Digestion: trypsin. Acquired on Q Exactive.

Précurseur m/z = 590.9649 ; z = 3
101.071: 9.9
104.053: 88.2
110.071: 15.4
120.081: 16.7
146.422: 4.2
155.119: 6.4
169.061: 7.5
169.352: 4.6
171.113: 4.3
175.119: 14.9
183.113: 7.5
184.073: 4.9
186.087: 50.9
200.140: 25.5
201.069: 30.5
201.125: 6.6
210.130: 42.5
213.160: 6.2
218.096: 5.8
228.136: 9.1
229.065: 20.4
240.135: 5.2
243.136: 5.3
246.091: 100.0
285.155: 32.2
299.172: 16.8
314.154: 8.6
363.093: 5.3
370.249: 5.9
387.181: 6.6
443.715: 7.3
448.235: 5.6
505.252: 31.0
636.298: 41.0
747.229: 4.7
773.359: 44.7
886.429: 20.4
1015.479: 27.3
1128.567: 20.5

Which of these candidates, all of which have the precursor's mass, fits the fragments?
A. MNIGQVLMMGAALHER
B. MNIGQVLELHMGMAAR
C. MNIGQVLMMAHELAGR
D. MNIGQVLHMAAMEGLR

B, sequence MNIGQVLELHMGMAAR. Number of matched b and y ions: 4 for A, 11 for B, 4 for C and 4 for D.

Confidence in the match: 99%
Marked peaks:
101.071	immonium Q
104.053	immonium M
110.071	immonium H
171.113	internal IG
175.119	y1
186.087	internal GQ
200.140	internal NI-28
213.160	internal VL
218.096	a2
228.136	internal NI
229.065	b2-17
243.136	internal LE
246.091	b2
285.155	internal NIG
299.172	internal IGQ
387.181	y7^2
443.715	y8^2
448.235	y4
505.252	y5
636.298	y6
773.359	y7
886.429	y8
1015.479	y9
1128.567	y10